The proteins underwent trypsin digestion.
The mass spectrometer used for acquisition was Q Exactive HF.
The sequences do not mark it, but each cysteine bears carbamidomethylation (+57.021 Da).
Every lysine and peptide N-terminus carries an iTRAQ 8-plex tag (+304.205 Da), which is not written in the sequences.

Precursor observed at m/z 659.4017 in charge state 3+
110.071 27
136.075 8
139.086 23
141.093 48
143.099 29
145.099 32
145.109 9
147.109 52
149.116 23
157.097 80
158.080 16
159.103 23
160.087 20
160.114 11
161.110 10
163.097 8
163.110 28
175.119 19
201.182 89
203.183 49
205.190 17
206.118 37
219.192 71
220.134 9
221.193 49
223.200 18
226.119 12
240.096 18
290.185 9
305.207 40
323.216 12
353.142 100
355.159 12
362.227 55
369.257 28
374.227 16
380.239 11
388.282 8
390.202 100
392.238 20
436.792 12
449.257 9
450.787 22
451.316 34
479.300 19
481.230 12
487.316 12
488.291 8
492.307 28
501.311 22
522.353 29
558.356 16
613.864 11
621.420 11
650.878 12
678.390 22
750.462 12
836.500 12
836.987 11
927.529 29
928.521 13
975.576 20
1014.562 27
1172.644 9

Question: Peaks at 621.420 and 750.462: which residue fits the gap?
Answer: The gap equals 129.042 and corresponds to glutamate (E), which has a residue mass of 129.043.

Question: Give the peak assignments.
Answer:
451.32  y_1 +K
522.35  y_2 +A
621.42  y_3 +V
750.46  y_4 +E
975.58  y_6 +PQ
488.29  y_6++
369.26  b_1++ +K
450.79  b_2++ +Y
501.31  b_3++ +T
613.86  b_5++ +PQ
678.39  b_6++ +E
492.31  b_3-H2O++
136.08  immonium Y

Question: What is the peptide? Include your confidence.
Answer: {"KYTPQEVAK": "99%"}

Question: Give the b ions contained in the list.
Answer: b1, b2, b3, b5 and b6.